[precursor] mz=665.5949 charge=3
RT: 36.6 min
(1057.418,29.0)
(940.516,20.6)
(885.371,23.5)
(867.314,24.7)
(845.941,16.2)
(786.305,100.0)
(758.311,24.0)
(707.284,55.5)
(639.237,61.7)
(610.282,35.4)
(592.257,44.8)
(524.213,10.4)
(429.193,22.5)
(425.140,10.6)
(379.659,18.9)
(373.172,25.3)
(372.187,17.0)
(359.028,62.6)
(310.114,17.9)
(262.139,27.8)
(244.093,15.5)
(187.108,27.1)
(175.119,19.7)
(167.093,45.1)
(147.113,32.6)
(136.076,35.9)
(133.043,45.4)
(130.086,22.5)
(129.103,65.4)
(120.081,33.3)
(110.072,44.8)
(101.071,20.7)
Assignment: [+57.0215]-DVDHDFVGDAC[+57.0215]DSDQDK 50%; alternatively DVDH[+57.0215]DFVGDAC[+57.0215]DSDQDK 20%; alternatively something else 30%
Precursor neutral mass: 1993.763 Da
Assigned peaks (first sequence):
(1057.418,29.0) b9
(940.516,20.6) unassigned
(885.371,23.5) b7
(867.314,24.7) y7
(845.941,16.2) unassigned
(786.305,100.0) b6
(758.311,24.0) a6
(707.284,55.5) y6
(639.237,61.7) b5
(610.282,35.4) unassigned
(592.257,44.8) y5
(524.213,10.4) b4
(429.193,22.5) unassigned
(425.140,10.6) unassigned
(379.659,18.9) unassigned
(373.172,25.3) y3-NH3
(372.187,17.0) y3-H2O
(359.028,62.6) unassigned
(310.114,17.9) unassigned
(262.139,27.8) y2
(244.093,15.5) int DQ
(187.108,27.1) unassigned
(175.119,19.7) unassigned
(167.093,45.1) unassigned
(147.113,32.6) y1
(136.076,35.9) unassigned
(133.043,45.4) immonium C(cam)
(130.086,22.5) y1-NH3
(129.103,65.4) y1-H2O
(120.081,33.3) immonium F
(110.072,44.8) immonium H
(101.071,20.7) immonium Q

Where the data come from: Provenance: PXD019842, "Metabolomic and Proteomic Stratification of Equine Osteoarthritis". This sample is of Equus caballus origin. Experimental condition: material: synovial fluid; extract: ProteoMiner depleted. The digestion used trypsin. Spectra were acquired on Q Exactive.